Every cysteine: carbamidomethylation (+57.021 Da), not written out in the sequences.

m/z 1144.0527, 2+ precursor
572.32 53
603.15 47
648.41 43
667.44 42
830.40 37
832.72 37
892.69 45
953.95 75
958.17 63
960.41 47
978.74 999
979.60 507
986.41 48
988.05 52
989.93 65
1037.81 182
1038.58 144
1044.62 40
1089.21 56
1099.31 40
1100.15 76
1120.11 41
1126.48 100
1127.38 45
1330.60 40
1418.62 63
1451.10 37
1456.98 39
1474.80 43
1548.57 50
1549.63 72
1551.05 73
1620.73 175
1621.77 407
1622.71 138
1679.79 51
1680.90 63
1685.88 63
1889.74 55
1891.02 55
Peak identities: [(572.32, "y6+"), (960.41, "y10+"), (1330.60, "y14+"), (1548.57, "y16+"), (1679.79, "y17+"), (1680.90, "y17+ 13C"), (1889.74, "y19+")]
Likeliest peptide: LGINPIMMSAGELESGN(+0.98)AGEPAK (prob. 0.65)
Measured neutral mass: 2286.091 Da

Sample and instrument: The biological material was derived from Ceratopteris richardii. Conditions of this sample: run type: fraction series; material: frond extract; extract: native extract, size exclusion chromatography. Enzymatic digestion was performed using trypsin. The instrument used was Orbitrap Fusion. Fragment m/z values are accurate only to about 0.5.